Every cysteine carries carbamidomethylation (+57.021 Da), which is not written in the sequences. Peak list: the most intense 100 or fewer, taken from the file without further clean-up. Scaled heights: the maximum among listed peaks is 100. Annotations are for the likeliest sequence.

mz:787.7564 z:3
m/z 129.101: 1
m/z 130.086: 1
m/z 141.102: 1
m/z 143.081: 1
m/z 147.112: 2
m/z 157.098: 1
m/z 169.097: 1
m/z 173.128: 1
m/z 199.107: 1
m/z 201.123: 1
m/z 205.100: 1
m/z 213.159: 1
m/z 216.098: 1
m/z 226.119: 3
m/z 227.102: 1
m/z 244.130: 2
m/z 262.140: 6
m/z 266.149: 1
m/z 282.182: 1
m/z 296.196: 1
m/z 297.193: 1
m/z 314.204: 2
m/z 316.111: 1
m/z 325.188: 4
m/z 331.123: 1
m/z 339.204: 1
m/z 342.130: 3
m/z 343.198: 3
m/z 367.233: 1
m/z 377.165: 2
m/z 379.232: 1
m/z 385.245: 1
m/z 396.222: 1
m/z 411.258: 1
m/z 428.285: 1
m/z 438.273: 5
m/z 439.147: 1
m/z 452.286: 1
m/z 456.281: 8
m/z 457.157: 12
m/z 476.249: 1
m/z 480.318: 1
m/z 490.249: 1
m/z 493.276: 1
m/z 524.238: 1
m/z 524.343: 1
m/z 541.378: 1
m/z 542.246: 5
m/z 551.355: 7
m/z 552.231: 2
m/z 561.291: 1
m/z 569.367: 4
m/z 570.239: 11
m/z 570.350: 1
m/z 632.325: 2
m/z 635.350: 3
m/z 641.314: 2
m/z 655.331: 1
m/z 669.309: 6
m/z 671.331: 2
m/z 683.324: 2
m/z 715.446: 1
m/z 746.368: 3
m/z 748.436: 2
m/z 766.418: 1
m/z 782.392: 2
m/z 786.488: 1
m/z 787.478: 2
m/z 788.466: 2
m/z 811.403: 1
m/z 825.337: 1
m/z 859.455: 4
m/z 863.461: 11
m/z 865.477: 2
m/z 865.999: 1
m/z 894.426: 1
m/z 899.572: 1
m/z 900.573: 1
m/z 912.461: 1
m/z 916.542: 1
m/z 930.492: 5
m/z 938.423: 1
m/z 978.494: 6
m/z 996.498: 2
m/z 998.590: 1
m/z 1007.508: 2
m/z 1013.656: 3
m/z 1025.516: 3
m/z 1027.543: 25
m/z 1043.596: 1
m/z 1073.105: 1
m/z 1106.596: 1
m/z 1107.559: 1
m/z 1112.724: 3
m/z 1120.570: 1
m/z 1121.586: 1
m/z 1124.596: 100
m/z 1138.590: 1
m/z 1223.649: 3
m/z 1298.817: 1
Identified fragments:
ion	m/z
y1-H2O	129.10
y1-NH3	130.09
internal-PA-CO	141.10
b2	143.08
y1	147.11
internal-PA	169.10
internal-TV-CO	173.13
internal-PE-CO	199.11
internal-TV	201.12
internal-VL	213.16
b3-H2O	226.12
internal-PE	227.10
b3	244.13
y2	262.14
internal-PPA	266.15
internal-PAL	282.18
b4-H2O	325.19
internal-PED	342.13
b4	343.20
y3	377.17
internal-PPAL	379.23
internal-ATVL	385.25
internal-PALN	396.22
a5	428.29
b5-H2O	438.27
b5	456.28
internal-PEDD	457.16
y4	490.25
internal-PPALN	493.28
b6-H2O	551.36
y5	561.29
b6	569.37
internal-PEDDI	570.24
y6	632.33
internal-PEDDIV	669.31
y7	746.37
y8	859.46
y9	930.49
b10-H2O	1007.51
b10	1025.52
y10	1027.54
y11-NH3	1107.56
y11	1124.60
b11	1138.59
Assignment: AATVLLPEDDIVPPALNAALDDK
Probability correct: 0.99
Not ruled out: -
PTMs: none
Chemical formula: C105H173N25O36
Monoisotopic mass: 2360.2475 Da
Precursor error: -0.1 ppm
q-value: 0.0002
Observed mass: 2360.247 Da
Residues the ladder does not order: P7-D10

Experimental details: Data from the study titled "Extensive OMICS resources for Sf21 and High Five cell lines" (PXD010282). The study covers Spodoptera frugiperda and Trichoplusia ni. The sample: strain: High Five; material: cells; extract: tryptic peptides, high pH reversed-phase prefractionated; method: MaxQuant Andromeda peak list, HCD FTMS. Proteolysis: trypsin. The peak lists were processed by MaxQuant, which moves fragments of known charge to their 1+ m/z.